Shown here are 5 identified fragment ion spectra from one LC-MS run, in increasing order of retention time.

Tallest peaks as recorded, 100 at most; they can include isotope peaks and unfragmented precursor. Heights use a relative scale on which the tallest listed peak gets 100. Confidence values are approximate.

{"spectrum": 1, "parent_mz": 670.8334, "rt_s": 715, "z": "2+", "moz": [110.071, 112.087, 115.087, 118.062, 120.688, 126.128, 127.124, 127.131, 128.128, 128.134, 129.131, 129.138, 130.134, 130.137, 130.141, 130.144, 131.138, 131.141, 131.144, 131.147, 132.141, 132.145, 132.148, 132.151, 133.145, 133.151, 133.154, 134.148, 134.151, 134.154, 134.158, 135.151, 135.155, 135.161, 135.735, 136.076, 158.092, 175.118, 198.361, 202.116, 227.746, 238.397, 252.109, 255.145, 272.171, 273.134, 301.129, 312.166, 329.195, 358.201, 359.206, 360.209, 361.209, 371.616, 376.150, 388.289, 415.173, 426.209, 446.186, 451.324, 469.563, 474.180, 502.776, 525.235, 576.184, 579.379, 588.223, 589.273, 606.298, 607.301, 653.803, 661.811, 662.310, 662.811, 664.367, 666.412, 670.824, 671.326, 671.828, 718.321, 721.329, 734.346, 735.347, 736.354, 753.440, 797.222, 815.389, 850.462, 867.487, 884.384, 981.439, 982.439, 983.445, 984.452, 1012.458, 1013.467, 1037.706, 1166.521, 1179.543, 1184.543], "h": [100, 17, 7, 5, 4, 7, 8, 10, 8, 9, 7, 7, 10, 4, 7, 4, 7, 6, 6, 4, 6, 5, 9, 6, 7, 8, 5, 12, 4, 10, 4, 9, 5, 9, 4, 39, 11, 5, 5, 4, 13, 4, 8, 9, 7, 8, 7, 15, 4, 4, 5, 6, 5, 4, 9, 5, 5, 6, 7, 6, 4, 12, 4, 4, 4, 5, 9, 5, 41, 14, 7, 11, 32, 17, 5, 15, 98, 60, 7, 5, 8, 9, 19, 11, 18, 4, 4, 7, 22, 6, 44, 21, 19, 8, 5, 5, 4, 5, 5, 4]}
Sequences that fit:
- [+42.0106]-MYHNSSQK[+304.2071], 0.99
Mods: acetylation on the N-terminus and a TMTpro tag on K8
Theoretical neutral mass: 1339.6515 Da
Share of listed intensity explained: 42%
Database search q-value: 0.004
Annotation:
Imm-H	110.071
reporter ion	126.128
reporter ion	127.124
reporter ion	127.131
reporter ion	128.128
reporter ion	128.134
reporter ion	129.131
reporter ion	129.138
reporter ion	130.134
reporter ion	130.137
reporter ion	130.141
reporter ion	130.144
reporter ion	131.138
reporter ion	131.141
reporter ion	131.144
reporter ion	131.147
reporter ion	132.141
reporter ion	132.145
reporter ion	132.148
reporter ion	132.151
reporter ion	133.145
reporter ion	133.151
reporter ion	133.154
reporter ion	134.148
reporter ion	134.151
reporter ion	134.154
reporter ion	134.158
reporter ion	135.151
reporter ion	135.155
reporter ion	135.161
Imm-Y	136.076
int(HN)	252.109
int(YH-CO)	273.134
int(YH)	301.129
int(YHN)	415.173
a3+	446.186
y1+	451.324
b3+	474.180
y6++	502.776
y2+	579.379
b4+	588.223
y3+	666.412
y4+	753.440
y5-NH3+	850.462
y5+	867.487

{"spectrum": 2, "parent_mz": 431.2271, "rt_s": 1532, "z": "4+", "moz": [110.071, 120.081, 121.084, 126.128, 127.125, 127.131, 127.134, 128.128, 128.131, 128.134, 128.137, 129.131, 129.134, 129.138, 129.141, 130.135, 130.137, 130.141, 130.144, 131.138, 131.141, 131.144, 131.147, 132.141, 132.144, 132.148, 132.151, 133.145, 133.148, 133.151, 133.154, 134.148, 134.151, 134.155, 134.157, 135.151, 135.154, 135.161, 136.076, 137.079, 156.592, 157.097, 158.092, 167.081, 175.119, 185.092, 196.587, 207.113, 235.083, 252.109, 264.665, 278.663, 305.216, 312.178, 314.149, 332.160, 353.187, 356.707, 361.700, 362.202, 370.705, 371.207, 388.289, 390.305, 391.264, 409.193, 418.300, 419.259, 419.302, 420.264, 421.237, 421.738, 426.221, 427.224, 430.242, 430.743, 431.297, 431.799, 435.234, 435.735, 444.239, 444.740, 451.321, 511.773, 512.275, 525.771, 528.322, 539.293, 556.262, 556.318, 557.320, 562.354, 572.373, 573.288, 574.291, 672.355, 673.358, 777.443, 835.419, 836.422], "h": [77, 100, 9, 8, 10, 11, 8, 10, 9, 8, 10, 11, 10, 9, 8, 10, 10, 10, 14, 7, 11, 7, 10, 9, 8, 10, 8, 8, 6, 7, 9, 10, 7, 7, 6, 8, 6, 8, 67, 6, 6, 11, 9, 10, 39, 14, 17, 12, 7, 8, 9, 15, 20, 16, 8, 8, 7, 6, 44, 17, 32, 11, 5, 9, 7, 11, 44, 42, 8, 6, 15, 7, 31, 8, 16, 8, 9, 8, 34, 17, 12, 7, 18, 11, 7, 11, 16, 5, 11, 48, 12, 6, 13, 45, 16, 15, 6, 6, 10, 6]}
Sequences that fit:
- [+304.2071]-NHPSFYVFNHR, 0.99
Mods: a TMTpro tag on the N-terminus
Theoretical neutral mass: 1720.8759 Da
Share of listed intensity explained: 83%
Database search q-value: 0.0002
Annotation:
Imm-H	110.071
Imm-F	120.081
Imm-F M+1	121.084
reporter ion	126.128
reporter ion	127.125
reporter ion	127.131
reporter ion	127.134
reporter ion	128.128
reporter ion	128.131
reporter ion	128.134
reporter ion	128.137
reporter ion	129.131
reporter ion	129.134
reporter ion	129.138
reporter ion	129.141
reporter ion	130.135
reporter ion	130.137
reporter ion	130.141
reporter ion	130.144
reporter ion	131.138
reporter ion	131.141
reporter ion	131.144
reporter ion	131.147
reporter ion	132.141
reporter ion	132.144
reporter ion	132.148
reporter ion	132.151
reporter ion	133.145
reporter ion	133.148
reporter ion	133.151
reporter ion	133.154
reporter ion	134.148
reporter ion	134.151
reporter ion	134.155
reporter ion	134.157
reporter ion	135.151
reporter ion	135.154
reporter ion	135.161
Imm-Y	136.076
Imm-Y M+1	137.079
y2++	156.592
int(PS-CO)	157.097
y1-NH3+	158.092
int(PS-H2O)	167.081
y1+	175.119
int(PS)	185.092
int(NH)	252.109
b2++	278.663
tag ion	305.216
y2+	312.178
int(PSF-H2O)	314.149
int(PSF)	332.160
b4-H2O++	361.700
b4-H2O++ M+1	362.202
b4++	370.705
b4++ M+1	371.207
a1+	391.264
y3-NH3+	409.193
b1+	419.259
b1+ M+1	420.264
y3+	426.221
y3+ M+1	427.224
b5-H2O++	435.234
b5-H2O++ M+1	435.735
b5++	444.239
b5++ M+1	444.740
b6++	525.771
a2+	528.322
b2-NH3+	539.293
y4-NH3+	556.262
b2+	556.318
b2+ M+1	557.320
y4+	573.288
y4+ M+1	574.291
y5+	672.355
y5+ M+1	673.358
y6+	835.419
y6+ M+1	836.422

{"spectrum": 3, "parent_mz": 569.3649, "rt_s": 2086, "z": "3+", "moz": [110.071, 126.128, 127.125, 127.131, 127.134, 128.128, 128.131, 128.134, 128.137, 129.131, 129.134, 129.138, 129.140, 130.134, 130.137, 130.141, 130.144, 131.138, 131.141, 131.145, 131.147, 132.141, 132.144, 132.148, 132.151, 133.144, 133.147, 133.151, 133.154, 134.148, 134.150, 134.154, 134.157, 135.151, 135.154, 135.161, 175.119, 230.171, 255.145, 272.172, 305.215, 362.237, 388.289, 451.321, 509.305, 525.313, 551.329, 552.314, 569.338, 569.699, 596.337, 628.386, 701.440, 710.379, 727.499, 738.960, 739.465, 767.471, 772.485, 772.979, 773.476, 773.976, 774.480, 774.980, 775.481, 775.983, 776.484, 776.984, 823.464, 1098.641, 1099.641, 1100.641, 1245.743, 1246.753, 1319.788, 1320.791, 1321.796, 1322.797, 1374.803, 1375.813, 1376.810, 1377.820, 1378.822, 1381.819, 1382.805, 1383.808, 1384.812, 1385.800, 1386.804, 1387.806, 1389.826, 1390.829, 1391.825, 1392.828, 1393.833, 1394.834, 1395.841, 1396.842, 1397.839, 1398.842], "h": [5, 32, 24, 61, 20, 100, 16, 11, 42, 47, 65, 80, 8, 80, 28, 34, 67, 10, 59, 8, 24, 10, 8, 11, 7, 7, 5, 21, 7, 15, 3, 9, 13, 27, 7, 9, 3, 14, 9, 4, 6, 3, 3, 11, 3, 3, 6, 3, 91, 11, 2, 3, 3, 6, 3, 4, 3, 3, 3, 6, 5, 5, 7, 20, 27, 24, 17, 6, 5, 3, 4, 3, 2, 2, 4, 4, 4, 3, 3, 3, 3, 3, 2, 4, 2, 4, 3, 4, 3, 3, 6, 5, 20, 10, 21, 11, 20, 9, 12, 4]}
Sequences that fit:
- [+304.2071]-GFSNLK[+304.2071]K[+304.2071], 0.90
Mods: a TMTpro tag on the N-terminus, a TMTpro tag on K6 and a TMTpro tag on K7
Theoretical neutral mass: 1705.0708 Da
Share of listed intensity explained: 68%
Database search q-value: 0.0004
Annotation:
reporter ion	126.128
reporter ion	127.125
reporter ion	127.131
reporter ion	127.134
reporter ion	128.128
reporter ion	128.131
reporter ion	128.134
reporter ion	128.137
reporter ion	129.131
reporter ion	129.134
reporter ion	129.138
reporter ion	129.140
reporter ion	130.134
reporter ion	130.137
reporter ion	130.141
reporter ion	130.144
reporter ion	131.138
reporter ion	131.141
reporter ion	131.145
reporter ion	131.147
reporter ion	132.141
reporter ion	132.144
reporter ion	132.148
reporter ion	132.151
reporter ion	133.144
reporter ion	133.147
reporter ion	133.151
reporter ion	133.154
reporter ion	134.148
reporter ion	134.150
reporter ion	134.154
reporter ion	134.157
reporter ion	135.151
reporter ion	135.154
reporter ion	135.161
tag ion	305.215
b1+	362.237
y1+	451.321
b2+	509.305
b3+	596.337
b6++	628.386
b4+	710.379
b5+	823.464

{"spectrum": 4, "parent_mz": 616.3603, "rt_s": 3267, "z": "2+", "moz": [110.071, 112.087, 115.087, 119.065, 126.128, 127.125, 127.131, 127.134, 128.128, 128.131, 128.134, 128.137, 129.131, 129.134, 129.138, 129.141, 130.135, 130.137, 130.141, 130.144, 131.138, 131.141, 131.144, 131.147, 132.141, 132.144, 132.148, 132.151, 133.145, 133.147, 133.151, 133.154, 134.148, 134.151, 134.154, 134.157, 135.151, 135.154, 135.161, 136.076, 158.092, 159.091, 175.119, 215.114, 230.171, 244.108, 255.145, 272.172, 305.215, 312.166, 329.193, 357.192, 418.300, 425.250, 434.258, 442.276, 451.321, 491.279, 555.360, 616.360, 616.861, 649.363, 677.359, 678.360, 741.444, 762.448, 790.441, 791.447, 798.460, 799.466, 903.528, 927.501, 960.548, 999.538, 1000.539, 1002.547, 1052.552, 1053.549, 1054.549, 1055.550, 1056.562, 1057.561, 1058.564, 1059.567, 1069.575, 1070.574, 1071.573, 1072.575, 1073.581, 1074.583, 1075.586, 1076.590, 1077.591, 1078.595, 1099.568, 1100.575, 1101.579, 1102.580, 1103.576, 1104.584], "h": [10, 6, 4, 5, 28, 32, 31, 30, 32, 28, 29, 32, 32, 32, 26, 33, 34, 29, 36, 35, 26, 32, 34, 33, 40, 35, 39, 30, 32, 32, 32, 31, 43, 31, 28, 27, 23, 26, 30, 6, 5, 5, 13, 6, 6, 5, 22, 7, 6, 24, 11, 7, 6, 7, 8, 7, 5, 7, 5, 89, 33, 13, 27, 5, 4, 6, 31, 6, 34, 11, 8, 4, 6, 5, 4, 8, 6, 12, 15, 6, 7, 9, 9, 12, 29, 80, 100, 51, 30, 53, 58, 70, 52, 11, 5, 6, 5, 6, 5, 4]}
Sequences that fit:
- [+304.2071]-EGWLLGPR, 0.99
Mods: a TMTpro tag on the N-terminus
Theoretical neutral mass: 1230.7045 Da
Share of listed intensity explained: 68%
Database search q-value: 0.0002
Annotation:
Imm-R-NH3	112.087
reporter ion	126.128
reporter ion	127.125
reporter ion	127.131
reporter ion	127.134
reporter ion	128.128
reporter ion	128.131
reporter ion	128.134
reporter ion	128.137
reporter ion	129.131
reporter ion	129.134
reporter ion	129.138
reporter ion	129.141
reporter ion	130.135
reporter ion	130.137
reporter ion	130.141
reporter ion	130.144
reporter ion	131.138
reporter ion	131.141
reporter ion	131.144
reporter ion	131.147
reporter ion	132.141
reporter ion	132.144
reporter ion	132.148
reporter ion	132.151
reporter ion	133.145
reporter ion	133.147
reporter ion	133.151
reporter ion	133.154
reporter ion	134.148
reporter ion	134.151
reporter ion	134.154
reporter ion	134.157
reporter ion	135.151
reporter ion	135.154
reporter ion	135.161
y1-NH3+	158.092
Imm-W	159.091
y1+	175.119
y2-NH3+	255.145
y2+	272.172
tag ion	305.215
y3-NH3+	312.166
y3+	329.193
int(GWL)	357.192
y4-NH3+	425.250
b1+	434.258
y4+	442.276
b2+	491.279
y5+	555.360
precursor++	616.360
precursor++ M+1	616.861
a3+	649.363
b3+	677.359
b3+ M+1	678.360
y6+	741.444
a4+	762.448
b4+	790.441
b4+ M+1	791.447
y7+	798.460
y7+ M+1	799.466
b5+	903.528
b6+	960.548

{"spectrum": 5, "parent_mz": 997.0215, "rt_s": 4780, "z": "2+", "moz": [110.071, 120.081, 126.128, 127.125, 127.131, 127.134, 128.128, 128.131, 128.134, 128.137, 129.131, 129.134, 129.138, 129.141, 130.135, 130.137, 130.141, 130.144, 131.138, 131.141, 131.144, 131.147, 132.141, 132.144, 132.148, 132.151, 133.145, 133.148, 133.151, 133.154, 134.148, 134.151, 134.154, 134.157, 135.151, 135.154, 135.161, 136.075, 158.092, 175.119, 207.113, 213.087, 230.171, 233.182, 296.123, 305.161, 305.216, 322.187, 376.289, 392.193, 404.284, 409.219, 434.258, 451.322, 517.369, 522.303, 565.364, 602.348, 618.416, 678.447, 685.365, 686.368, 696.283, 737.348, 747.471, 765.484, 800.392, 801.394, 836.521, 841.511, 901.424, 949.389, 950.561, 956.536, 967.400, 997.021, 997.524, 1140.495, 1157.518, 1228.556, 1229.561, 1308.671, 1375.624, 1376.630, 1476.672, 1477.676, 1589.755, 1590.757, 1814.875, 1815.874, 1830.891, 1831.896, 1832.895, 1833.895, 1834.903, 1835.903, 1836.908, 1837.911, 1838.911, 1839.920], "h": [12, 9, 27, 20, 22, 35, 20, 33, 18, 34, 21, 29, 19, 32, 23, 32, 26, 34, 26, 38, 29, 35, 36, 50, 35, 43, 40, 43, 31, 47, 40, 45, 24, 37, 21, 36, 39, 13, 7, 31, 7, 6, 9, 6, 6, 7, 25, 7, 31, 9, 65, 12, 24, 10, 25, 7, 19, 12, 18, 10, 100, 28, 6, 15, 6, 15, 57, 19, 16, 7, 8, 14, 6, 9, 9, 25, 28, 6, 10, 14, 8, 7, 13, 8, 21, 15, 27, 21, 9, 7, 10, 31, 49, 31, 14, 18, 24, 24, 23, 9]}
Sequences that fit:
- [+304.2071]-VITFANQDDYISFR, 0.99
Mods: a TMTpro tag on the N-terminus
Theoretical neutral mass: 1992.0277 Da
Share of listed intensity explained: 81%
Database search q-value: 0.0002
Annotation:
Imm-F	120.081
reporter ion	126.128
reporter ion	127.125
reporter ion	127.131
reporter ion	127.134
reporter ion	128.128
reporter ion	128.131
reporter ion	128.134
reporter ion	128.137
reporter ion	129.131
reporter ion	129.134
reporter ion	129.138
reporter ion	129.141
reporter ion	130.135
reporter ion	130.137
reporter ion	130.141
reporter ion	130.144
reporter ion	131.138
reporter ion	131.141
reporter ion	131.144
reporter ion	131.147
reporter ion	132.141
reporter ion	132.144
reporter ion	132.148
reporter ion	132.151
reporter ion	133.145
reporter ion	133.148
reporter ion	133.151
reporter ion	133.154
reporter ion	134.148
reporter ion	134.151
reporter ion	134.154
reporter ion	134.157
reporter ion	135.151
reporter ion	135.154
reporter ion	135.161
Imm-Y	136.075
y1-NH3+	158.092
y1+	175.119
y2-NH3+	305.161
tag ion	305.216
y2+	322.187
a1+	376.289
y3-NH3+	392.193
b1+	404.284
y3+	409.219
b2+	517.369
y4+	522.303
b3+	618.416
y5+	685.365
y5+ M+1	686.368
b4-H2O+	747.471
b4+	765.484
y6+	800.392
y6+ M+1	801.394
b5+	836.521
b6+	950.561
precursor++	997.021
precursor++ M+1	997.524
y9-NH3+	1140.495
y9+	1157.518
y10+	1228.556
y10+ M+1	1229.561
b9+	1308.671
y11+	1375.624
y11+ M+1	1376.630
y12+	1476.672
y12+ M+1	1477.676
y13+	1589.755
y13+ M+1	1590.757

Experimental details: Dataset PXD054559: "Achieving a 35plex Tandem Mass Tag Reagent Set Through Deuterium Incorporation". The biological source of the sample is Homo sapiens. The sample: material: cells. Proteins were cut into peptides with trypsin. The peptide ions were fragmented by HCD.